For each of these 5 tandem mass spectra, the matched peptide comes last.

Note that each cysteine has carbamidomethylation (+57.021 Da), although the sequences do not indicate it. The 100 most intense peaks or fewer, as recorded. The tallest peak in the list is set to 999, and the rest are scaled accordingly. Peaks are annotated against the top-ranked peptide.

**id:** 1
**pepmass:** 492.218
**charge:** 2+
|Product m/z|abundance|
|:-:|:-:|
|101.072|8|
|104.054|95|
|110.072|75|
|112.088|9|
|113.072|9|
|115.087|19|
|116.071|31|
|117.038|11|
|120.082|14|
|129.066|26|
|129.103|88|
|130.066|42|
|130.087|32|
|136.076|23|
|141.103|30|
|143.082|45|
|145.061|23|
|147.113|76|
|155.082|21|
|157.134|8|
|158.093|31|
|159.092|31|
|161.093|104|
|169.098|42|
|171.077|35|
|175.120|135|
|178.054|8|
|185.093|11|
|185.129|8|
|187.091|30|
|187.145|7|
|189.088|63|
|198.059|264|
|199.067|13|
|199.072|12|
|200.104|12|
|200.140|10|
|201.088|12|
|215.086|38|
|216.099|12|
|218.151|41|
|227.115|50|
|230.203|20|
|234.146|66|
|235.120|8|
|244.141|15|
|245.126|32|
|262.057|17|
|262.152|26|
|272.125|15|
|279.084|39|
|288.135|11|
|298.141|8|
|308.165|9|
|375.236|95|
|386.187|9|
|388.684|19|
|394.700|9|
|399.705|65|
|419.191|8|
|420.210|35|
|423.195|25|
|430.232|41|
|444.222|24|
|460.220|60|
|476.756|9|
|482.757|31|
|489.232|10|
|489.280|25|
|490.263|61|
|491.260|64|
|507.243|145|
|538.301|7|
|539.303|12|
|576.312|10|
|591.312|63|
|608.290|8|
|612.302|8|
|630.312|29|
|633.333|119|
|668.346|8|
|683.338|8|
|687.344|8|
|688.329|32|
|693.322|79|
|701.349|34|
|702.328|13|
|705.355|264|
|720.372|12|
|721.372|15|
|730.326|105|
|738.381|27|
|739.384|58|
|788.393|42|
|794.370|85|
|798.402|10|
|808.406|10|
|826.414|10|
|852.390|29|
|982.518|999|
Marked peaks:
104.054,imm. M
112.088,imm. R-NH3
158.093,y1-NH3
175.120,y1
215.086,b2-CH4SO
244.141,y2-H2O
245.126,y2-NH3
262.152,y2
279.084,b2
375.236,y3
460.220,precursor-CH4SO++
490.263,y4
591.312,y5
687.344,y6-H2O
688.329,y6-NH3
705.355,y6
788.393,y7-CH4SO
852.390,y7
Rank 1: MM[Oxidation]NTDLSR
Reliability: highly likely
Other candidates: M[Oxidation]MNTDLSR (less likely)
Too few site-determining ions to place the modification firmly.
Calculated monoisotopic mass: 982.4212 Da; Neutral mass: 982.421 Da

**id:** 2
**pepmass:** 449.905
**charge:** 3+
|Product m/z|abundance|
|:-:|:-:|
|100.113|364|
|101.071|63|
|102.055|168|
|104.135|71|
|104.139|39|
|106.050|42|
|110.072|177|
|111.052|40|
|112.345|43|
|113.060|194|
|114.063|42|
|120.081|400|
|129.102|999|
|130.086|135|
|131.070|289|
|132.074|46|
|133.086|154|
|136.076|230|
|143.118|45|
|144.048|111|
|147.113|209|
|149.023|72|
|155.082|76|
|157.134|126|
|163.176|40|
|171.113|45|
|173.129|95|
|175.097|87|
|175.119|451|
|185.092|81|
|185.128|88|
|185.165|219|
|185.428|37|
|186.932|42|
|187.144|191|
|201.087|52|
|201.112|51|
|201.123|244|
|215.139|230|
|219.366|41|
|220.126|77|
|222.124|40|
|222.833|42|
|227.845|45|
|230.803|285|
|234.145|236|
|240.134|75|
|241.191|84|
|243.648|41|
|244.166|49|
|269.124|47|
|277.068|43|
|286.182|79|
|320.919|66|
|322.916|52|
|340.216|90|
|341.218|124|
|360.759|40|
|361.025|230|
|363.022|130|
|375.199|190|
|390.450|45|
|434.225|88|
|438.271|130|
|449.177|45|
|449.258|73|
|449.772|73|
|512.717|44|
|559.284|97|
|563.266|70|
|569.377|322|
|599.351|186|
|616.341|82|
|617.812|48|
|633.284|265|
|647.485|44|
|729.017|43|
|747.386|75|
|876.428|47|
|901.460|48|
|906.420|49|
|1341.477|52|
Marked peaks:
102.055,imm. E
129.102,y1-H2O
130.086,y1-NH3
147.113,y1
187.144,a2
215.139,b2
234.145,y2
434.225,y4
563.266,y5
617.812,y11++
747.386,y7
876.428,y8
Rank 1: LTEKELAEAESK
Reliability: highly likely
Calculated monoisotopic mass: 1346.6929 Da; Neutral mass: 1346.693 Da

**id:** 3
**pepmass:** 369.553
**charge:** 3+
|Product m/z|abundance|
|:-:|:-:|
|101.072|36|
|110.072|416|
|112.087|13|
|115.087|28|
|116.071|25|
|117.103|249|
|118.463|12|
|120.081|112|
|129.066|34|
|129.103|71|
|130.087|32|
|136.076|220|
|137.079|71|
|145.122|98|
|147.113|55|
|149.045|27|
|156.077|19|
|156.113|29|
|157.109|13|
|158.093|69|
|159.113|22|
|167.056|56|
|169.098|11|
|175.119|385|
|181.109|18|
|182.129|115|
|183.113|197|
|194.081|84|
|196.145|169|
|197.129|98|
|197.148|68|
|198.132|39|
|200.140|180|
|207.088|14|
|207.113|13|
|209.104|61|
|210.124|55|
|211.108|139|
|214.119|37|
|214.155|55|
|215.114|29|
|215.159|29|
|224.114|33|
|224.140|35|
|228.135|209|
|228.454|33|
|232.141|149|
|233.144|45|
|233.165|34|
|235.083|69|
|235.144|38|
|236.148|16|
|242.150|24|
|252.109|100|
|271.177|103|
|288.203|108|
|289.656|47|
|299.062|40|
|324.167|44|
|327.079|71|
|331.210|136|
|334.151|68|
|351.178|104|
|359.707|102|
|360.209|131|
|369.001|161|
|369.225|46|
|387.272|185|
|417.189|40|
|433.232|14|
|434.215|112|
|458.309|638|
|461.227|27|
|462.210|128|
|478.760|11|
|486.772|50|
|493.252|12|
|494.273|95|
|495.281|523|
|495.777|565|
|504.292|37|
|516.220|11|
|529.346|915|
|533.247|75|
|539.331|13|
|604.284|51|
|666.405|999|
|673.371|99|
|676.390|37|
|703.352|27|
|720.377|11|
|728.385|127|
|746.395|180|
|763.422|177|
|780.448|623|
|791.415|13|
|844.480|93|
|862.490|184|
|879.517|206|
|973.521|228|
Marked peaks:
101.072,imm. Q
110.072,imm. H
112.087,imm. R-NH3
157.109,y1-H2O
158.093,y1-NH3
175.119,y1
181.109,HA-CO internal
200.140,a2
209.104,HA internal
210.124,b2-H2O
211.108,b2-NH3
214.119,VN internal
224.114,NH-CO internal
228.135,b2
242.150,AAV internal
252.109,NH internal
271.177,y2-NH3
288.203,y2
289.656,b5++
351.178,VNH internal
387.272,y3
458.309,y4
495.777,y9-NH3++
504.292,y9++
529.346,y5
666.405,y6
703.352,b7-NH3
720.377,b7
763.422,y7-NH3
780.448,y7
862.490,y8-NH3
879.517,y8
Rank 1: VQVNHAAVLR
Reliability: almost certain
Calculated monoisotopic mass: 1105.6356 Da; Neutral mass: 1105.637 Da

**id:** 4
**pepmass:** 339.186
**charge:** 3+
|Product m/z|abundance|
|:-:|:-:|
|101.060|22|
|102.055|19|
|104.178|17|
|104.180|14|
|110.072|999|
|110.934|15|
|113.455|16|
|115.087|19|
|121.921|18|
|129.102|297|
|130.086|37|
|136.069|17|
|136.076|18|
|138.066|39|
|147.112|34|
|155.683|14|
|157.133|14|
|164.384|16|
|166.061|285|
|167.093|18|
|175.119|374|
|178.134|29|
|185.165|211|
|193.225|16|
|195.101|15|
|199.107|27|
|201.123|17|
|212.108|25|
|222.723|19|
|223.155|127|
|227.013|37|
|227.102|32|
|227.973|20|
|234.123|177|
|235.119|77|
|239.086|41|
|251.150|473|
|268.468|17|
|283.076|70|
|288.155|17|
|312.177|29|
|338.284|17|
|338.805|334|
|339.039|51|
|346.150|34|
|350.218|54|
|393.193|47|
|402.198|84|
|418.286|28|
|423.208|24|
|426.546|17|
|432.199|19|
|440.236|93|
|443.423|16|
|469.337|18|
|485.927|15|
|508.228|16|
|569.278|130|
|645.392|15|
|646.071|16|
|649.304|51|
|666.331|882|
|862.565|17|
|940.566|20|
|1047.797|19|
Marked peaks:
102.055,imm. E
110.072,imm. H
175.119,y1
185.165,a2
199.107,PE-CO internal
212.108,y3-NH3++
223.155,LH-CO internal
227.102,PE internal
235.119,HP internal
251.150,LH internal
268.468,y6+++
312.177,y2
350.218,b3
393.193,y6-H2O++
402.198,y6++
423.208,y3-NH3
440.236,y3
569.278,y4
649.304,y5-NH3
666.331,y5
Rank 1: VLHPEQHR
Reliability: almost certain
Calculated monoisotopic mass: 1014.5359 Da; Neutral mass: 1014.536 Da

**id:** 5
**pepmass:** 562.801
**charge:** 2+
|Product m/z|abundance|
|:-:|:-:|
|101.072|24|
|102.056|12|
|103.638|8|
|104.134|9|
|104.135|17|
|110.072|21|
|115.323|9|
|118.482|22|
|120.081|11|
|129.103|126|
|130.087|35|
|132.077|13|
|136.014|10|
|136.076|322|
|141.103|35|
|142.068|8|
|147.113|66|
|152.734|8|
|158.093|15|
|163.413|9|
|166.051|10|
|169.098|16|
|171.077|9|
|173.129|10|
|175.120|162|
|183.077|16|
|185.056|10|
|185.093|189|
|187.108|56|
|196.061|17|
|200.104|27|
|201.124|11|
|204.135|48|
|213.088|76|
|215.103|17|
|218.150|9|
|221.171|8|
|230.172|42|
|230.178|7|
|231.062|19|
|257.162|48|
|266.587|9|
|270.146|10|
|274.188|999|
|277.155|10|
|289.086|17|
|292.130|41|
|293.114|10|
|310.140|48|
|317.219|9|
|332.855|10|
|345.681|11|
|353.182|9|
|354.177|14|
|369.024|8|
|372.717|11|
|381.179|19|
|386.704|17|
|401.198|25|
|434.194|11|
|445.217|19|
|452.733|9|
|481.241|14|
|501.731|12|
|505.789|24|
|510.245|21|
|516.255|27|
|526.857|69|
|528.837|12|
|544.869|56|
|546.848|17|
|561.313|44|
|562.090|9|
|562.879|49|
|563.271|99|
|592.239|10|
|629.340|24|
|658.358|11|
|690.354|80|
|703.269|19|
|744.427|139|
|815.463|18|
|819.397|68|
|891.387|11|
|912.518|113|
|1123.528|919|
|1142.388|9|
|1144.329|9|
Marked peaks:
101.072,imm. Q
129.103,y1-H2O
130.087,y1-NH3
147.113,y1
185.093,a2
201.124,y2-NH3
213.088,b2
218.150,y2
292.130,b3-H2O
310.140,b3
353.182,a4
372.717,y7++
381.179,b4
744.427,y7
815.463,y8
912.518,y9
Rank 1: DPPAPTSLQAK
Reliability: highly likely
Calculated monoisotopic mass: 1123.5873 Da; Neutral mass: 1123.587 Da

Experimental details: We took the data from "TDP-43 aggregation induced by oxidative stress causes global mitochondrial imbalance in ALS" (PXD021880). The specimen is from Mus musculus. Proteins were proteolysed with trypsin. Spectrometer: Q Exactive HF. Peaks come from MaxQuant's processed lists, in which most multiply charged fragments are given as 1+.